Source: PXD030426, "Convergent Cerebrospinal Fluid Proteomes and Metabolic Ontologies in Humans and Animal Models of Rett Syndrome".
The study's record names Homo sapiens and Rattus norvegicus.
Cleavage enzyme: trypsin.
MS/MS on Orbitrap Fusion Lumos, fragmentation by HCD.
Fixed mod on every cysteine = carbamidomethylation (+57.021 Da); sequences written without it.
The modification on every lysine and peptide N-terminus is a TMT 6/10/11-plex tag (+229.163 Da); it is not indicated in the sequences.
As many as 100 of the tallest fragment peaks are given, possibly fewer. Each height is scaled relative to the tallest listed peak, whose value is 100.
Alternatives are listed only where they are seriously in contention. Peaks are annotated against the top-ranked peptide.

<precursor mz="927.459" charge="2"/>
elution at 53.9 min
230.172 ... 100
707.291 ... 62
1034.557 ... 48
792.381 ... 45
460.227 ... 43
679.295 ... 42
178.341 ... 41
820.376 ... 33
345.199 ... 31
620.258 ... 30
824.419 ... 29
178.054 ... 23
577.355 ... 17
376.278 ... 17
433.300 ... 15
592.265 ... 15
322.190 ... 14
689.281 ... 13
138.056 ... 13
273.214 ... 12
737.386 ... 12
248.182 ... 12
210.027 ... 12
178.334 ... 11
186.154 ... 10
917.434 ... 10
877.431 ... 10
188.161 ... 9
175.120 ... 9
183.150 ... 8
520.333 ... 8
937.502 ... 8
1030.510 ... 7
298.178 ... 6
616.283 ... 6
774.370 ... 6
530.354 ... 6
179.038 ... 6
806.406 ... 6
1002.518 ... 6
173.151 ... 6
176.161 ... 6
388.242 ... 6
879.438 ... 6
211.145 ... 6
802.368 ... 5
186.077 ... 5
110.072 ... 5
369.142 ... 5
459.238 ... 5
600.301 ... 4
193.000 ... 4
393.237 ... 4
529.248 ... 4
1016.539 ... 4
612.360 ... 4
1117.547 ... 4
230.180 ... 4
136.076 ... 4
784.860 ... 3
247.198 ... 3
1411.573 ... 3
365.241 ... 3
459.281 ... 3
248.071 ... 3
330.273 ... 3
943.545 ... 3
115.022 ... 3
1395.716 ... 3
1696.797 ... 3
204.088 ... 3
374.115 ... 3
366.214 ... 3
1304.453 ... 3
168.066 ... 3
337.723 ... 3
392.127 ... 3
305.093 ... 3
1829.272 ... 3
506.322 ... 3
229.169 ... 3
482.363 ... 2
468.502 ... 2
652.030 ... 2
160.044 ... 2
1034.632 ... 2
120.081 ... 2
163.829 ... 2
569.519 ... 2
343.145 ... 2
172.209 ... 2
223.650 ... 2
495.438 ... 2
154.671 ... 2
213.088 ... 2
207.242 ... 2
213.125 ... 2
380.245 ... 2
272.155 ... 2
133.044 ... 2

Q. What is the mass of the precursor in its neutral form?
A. Computed: 1852.903 Da. Method: (m/z − 1.00728) × 2.

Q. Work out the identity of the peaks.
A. imm(C(cam)) 133.044, internal-LP-CO 183.150, internal-LP 211.145, tag ion 230.172, internal-CS 248.071, internal-SLP 298.178, internal-SCG 305.093, b1 345.199, y1 376.278, internal-SCGS 392.127, y2 433.300, b2 460.227, y3 520.333, y4 577.355, a3 592.265, b3 620.258, a4 679.295, b4-H2O 689.281, b4 707.291, y5 737.386, a5 792.381, b5-H2O 802.368, y6-H2O 806.406, b5 820.376, y6 824.419, b6 917.434, y7 937.502, a7 1002.518, y8-H2O 1016.539, b7 1030.510, y8 1034.557, b8 1117.547

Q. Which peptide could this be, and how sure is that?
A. {"DDCSLPLSCGSGK": 0.99}

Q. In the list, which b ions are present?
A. b1, b2, b3, b4, b5, b6, b7 and b8.

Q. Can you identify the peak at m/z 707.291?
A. The identity of the m/z 707.291 peak is b4: the first 4 residues (DDCS), charge 1+.

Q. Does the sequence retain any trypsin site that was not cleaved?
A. No.

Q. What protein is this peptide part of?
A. Chordin (CHRD, Q9H2X0, Homo sapiens), residues 912 to 924.